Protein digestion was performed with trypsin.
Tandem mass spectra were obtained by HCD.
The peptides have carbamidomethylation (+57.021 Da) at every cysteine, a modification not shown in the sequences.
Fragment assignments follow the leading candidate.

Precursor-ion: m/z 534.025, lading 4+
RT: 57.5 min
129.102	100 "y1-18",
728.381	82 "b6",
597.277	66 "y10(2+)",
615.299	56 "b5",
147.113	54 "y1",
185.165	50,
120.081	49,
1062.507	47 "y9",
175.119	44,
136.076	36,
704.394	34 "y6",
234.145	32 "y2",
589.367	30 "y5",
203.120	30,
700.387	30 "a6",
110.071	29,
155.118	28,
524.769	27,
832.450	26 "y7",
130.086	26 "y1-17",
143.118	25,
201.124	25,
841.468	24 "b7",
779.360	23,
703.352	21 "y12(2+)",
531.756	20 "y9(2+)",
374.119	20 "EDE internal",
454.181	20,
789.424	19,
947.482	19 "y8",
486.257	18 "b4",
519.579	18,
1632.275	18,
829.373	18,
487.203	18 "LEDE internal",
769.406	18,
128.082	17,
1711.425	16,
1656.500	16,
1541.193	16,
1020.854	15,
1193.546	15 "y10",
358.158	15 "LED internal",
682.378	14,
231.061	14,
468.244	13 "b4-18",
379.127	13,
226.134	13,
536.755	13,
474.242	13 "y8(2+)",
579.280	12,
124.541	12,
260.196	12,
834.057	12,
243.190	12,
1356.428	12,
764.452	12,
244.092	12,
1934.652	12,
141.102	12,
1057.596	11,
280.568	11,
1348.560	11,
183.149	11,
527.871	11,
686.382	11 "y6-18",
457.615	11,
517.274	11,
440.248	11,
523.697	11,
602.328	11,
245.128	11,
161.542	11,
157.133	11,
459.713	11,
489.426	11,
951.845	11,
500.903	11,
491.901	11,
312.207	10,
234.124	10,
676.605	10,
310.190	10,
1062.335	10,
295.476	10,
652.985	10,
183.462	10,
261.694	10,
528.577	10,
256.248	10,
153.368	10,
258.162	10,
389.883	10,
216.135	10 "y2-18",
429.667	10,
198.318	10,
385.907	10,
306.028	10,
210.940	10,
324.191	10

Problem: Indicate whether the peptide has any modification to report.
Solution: Yes. Mods: deamidation on N13.

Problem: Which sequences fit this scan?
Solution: KLEDEILVMDDQN[Deamidated]NKLSK (95%)

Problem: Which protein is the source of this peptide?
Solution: Myosin-11 (MYH11, P35749), residues 982 to 999.

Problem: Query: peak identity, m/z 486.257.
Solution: m/z 486.257 represents b4, namely the first 4 residues (KLED), charge 1+.

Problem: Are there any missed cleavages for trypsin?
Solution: The enzyme failed to cut after K1 and K15, giving a count of 2.

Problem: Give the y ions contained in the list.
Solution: y1, y2, y5, y6, y7, y8, y9, y10 and y12.